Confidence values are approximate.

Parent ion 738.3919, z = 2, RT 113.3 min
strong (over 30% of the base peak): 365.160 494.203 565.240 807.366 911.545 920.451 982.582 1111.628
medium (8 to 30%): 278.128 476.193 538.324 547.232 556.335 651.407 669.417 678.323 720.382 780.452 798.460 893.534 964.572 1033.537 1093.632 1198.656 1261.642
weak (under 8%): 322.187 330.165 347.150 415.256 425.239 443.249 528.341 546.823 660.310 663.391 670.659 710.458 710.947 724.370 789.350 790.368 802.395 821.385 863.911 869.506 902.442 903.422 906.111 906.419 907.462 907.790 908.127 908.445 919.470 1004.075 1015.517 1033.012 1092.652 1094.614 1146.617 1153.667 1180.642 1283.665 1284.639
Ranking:
1. TLDLLLELAESCR (99%)
PTMs: none
Chemical formula: C63H110N16O22S
Theoretical neutral mass: 1474.7701 Da
Precursor error: -0.6 ppm
Explained intensity: 91%
Measured neutral mass: 1474.769 Da
Marked peaks: {"y2+": 278.128, "b3+": 330.165, "y3-H2O+": 347.150, "y3+": 365.160, "a4+": 415.256, "b4-H2O+": 425.239, "b4+": 443.249, "y4-H2O+": 476.193, "y4+": 494.203, "a5+": 528.341, "b5-H2O+": 538.324, "y5-H2O+": 547.232, "b5+": 556.335, "y5+": 565.240, "b6-H2O+": 651.407, "y6-H2O+": 660.310, "b6+": 669.417, "y6+": 678.323, "b7-H2O+": 780.452, "y7-H2O+": 789.350, "b7+": 798.460, "y7+": 807.366, "b8-H2O+": 893.534, "y8-H2O+": 902.442, "y8-NH3+": 903.422, "b8+": 911.545, "y8+": 920.451, "b9-H2O+": 964.572, "b9+": 982.582, "y9-H2O+": 1015.517, "y9+": 1033.537, "b10+": 1111.628, "y10+": 1146.617, "b11-H2O+": 1180.642, "b11+": 1198.656, "y11+": 1261.642, "b12-H2O+": 1283.665}

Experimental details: The study develops a proteomic stable isotope probing method that identifies and quantifies 15N incorporation into thousands of proteins from microbial community samples. It was validated with acid mine drainage biofilm standards of known 15N enrichment and then used to follow 15N flow from established into regrowing biofilms over time. These runs are repeat injections of one dynamic SIP sample at the first time point. The protease used was trypsin. Mass spectrometer LTQ Orbitrap Velos, fragmentation CID.